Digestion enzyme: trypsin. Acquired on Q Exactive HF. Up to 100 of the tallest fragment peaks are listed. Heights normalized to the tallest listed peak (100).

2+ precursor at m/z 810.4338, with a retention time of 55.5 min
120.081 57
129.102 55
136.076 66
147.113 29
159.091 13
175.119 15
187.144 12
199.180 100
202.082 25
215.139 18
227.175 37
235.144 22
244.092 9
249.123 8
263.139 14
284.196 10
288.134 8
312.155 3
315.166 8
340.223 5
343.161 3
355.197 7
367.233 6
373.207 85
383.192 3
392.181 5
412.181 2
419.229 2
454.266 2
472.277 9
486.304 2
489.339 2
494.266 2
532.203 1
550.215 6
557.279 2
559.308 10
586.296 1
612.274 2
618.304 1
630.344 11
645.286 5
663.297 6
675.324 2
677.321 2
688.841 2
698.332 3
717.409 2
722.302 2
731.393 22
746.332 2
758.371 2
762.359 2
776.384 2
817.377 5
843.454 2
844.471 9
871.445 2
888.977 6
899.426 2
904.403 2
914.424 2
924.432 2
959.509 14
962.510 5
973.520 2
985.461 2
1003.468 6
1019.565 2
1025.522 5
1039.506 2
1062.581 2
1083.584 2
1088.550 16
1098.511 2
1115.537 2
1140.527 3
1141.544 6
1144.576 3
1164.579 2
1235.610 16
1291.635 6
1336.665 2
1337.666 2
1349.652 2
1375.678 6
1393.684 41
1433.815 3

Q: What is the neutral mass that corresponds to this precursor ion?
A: Evaluating 2 × (m/z − 1.00728) gives 1618.853 Da.

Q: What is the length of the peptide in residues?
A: Residues: 15.

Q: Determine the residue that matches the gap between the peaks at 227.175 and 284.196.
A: The difference is 57.021, which corresponds to glycine (G), residue mass 57.021.

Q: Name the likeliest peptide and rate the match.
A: IIGTFEDITASVPEK, almost certain

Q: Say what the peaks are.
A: 147.113 [y1]; 373.207 [y3]; 472.277 [y4]; 559.308 [y5]; 630.344 [y6]; 731.393 [y7]; 844.471 [y8]; 959.509 [y9]; 1088.550 [y10]; 1235.610 [y11]; 618.304 [y11^2]; 1336.665 [y12]; 1393.684 [y13]; 227.175 [b2]; 284.196 [b3]; 776.384 [b7]; 129.102 [y1-18]; 355.197 [y3-18]; 454.266 [y4-18]; 1375.678 [y13-18]; 688.841 [y13-17^2]; 367.233 [b4-18]; 758.371 [b7-18]; 871.445 [b8-18]; 199.180 [a2]; 187.144 [int IT-28]; 215.139 [int IT]; 249.123 [int TF]; 419.229 [int IGTF]; 120.081 [Imm-F]; 1337.666 [y12 13C]